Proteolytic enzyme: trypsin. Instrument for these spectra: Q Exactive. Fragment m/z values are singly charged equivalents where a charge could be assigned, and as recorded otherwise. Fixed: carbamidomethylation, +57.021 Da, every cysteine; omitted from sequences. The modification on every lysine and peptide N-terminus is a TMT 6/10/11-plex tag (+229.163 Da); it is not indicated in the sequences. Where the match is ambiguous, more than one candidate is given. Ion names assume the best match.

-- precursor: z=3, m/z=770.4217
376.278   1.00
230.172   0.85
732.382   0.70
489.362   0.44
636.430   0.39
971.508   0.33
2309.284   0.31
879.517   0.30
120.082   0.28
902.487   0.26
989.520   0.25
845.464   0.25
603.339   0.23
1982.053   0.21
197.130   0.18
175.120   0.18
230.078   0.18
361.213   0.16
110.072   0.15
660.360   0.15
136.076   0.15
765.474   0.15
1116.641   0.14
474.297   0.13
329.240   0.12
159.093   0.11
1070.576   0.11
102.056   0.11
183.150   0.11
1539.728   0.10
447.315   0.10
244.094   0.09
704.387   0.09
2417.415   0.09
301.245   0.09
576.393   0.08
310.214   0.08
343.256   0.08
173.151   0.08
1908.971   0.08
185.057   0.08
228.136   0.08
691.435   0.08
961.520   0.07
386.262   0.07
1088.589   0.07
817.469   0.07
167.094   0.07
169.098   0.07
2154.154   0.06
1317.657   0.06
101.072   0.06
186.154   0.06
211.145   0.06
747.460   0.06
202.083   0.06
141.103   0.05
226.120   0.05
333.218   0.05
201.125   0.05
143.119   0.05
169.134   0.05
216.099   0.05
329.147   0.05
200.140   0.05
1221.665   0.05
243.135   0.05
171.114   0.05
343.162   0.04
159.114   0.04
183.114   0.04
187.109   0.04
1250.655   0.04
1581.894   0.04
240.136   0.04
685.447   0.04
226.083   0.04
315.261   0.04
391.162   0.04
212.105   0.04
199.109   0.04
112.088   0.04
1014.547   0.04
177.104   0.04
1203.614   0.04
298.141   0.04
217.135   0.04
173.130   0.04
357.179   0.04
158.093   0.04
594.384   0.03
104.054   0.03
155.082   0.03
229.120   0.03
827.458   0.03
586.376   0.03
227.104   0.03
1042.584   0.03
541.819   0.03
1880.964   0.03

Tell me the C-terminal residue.
The residue is lysine (K).

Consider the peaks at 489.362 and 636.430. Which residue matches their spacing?
Gap: 147.068 | Match: phenylalanine (F) | Residue mass: 147.068

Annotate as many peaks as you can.
y1 (376.278); intact tag (230.172); b4 (732.382); y2 (489.362); y3 (636.430); b7-18 (971.508); y5 (879.517); imm F (120.082); b6 (902.487); b7 (989.520); b5 (845.464); b3 (603.339); int DN (230.078); b1 (361.213); y4 (765.474); b2 (474.297); b8-18 (1070.576); imm E (102.056); int NE (244.094); y10^2 (704.387); int NI (228.136); a7 (961.520); b8 (1088.589); a5 (817.469); int SV-18 (169.098); b10 (1317.657); y4-18 (747.460); int DN-28 (202.083); a1 (333.218); int IG-28 (143.119); int NE-28 (216.099); int VDN (329.147); int NI-28 (200.140); y8 (1221.665); int LE (243.135); int IG (171.114); int DNI (343.162); int SV-28 (159.114); int SV (187.109); int NE-18 (226.083); int NEF (391.162); b9 (1203.614); int INE (357.179); imm M (104.054); b5-18 (827.458)

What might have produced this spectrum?
#1 MLEEIGSVDNINEFIK, probability 0.99